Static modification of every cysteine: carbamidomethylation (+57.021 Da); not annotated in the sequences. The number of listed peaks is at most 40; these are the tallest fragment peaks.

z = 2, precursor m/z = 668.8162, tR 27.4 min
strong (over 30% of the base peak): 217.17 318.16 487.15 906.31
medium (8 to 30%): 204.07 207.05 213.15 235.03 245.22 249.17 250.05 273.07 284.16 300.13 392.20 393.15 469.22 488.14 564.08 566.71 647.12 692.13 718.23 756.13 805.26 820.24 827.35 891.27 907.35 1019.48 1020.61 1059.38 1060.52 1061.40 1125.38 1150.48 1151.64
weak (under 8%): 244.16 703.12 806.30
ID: SVMITSACPGEGK (0.99)
Mods: only the fixed ones
Formula: C54H93N15O20S2
Monoisotopic mass: 1335.6163 Da
Mass error: +1.2 ppm
Cleavages seen: 8 of 12
Protein's organism: Bacillus subtilis
Observed mass: 1335.618 Da
Peak identities:
ion	m/z
y2	204.07
y5	487.15
y6	647.12
y7	718.23
y8	805.26
y9	906.31
y10	1019.48
y11	1150.48
b3	318.16
y5-H2O	469.22
y11-H2O++	566.71
b3-H2O	300.13
y5 13C	488.14
y8 13C	806.30
y9 13C	907.35
y10 13C	1020.61
y11 13C	1151.64

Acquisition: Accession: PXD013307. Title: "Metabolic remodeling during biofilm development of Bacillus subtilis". The sample was taken from Bacillus subtilis subsp. subtilis NCIB 3610 = ATCC 6051 = DSM 10. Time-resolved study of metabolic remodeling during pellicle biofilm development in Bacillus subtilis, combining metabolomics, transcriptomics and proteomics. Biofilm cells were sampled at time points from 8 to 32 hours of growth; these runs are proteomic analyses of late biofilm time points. Protein cleavage by trypsin. Tandem mass spectra were obtained by HCD. Fragment masses are of low resolution, good to about 0.5 m/z.